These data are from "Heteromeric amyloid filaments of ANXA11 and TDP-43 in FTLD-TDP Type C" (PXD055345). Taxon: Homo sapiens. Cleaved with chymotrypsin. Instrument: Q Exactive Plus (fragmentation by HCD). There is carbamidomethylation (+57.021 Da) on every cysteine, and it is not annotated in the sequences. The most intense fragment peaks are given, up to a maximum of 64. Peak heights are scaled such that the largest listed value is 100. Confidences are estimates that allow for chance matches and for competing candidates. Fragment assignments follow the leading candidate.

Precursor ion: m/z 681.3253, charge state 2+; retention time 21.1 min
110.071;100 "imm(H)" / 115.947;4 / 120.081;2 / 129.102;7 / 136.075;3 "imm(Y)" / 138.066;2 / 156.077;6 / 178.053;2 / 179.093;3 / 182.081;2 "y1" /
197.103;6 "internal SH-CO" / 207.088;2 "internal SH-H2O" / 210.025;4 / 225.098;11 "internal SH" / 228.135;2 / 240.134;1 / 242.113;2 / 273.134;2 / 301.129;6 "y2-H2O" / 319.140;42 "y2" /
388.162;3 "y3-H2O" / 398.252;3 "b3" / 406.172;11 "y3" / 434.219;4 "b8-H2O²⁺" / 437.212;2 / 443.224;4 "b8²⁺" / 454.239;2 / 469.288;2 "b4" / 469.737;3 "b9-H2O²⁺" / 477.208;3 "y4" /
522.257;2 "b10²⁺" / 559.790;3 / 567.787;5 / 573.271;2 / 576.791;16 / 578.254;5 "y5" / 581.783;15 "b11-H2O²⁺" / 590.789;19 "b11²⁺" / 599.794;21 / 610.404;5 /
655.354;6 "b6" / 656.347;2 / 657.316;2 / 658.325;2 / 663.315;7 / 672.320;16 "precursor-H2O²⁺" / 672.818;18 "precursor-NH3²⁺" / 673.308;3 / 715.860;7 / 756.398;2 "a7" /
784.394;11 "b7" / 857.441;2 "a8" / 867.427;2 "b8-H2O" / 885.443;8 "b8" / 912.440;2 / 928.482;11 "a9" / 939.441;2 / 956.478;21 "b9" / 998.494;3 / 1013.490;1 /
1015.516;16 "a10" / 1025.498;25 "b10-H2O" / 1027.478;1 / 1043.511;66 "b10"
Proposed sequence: RLQAGEETASHY
Certainty: 99%
Elemental formula: C57H88N18O21
Matched intensity: 78%
Bonds covered: 8 of 11
Source protein: Neurochondrin (NCDN, Q9UBB6)
Measured neutral mass: 1360.636 Da